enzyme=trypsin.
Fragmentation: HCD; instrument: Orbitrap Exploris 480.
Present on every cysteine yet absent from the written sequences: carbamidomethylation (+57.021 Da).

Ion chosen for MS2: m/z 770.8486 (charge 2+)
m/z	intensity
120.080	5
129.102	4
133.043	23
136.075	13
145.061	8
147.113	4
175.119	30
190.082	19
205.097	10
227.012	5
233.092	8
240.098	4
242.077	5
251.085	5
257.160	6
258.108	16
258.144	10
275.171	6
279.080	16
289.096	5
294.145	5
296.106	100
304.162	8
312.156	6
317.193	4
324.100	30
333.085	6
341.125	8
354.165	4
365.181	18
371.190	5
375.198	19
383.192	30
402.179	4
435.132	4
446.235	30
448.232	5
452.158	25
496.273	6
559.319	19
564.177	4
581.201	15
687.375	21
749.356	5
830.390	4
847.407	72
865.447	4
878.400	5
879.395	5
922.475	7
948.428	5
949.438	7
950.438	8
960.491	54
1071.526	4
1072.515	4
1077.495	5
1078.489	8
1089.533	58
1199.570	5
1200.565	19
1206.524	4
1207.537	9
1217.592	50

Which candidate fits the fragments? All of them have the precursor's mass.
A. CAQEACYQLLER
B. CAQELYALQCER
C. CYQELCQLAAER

CYQELCQLAAER, option C.

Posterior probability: 99%
Annotated peaks:
a2	296.11
y7	847.41
y9	1089.53
y8	960.49
y10	1217.59
y1	175.12
y4	446.24
b2	324.10
b3	452.16
a1	133.04
y6	687.38
y10-NH3	1200.57
y3	375.20
y5	559.32
internal QE	258.11
b4	581.20
immonium Y	136.08
y2	304.16
internal QEL	371.19
internal CQ	289.10
internal LCQ	402.18
y9-H2O	1071.53
internal QE-H2O	240.10
b3-NH3	435.13
y9-NH3	1072.52
b4-NH3	564.18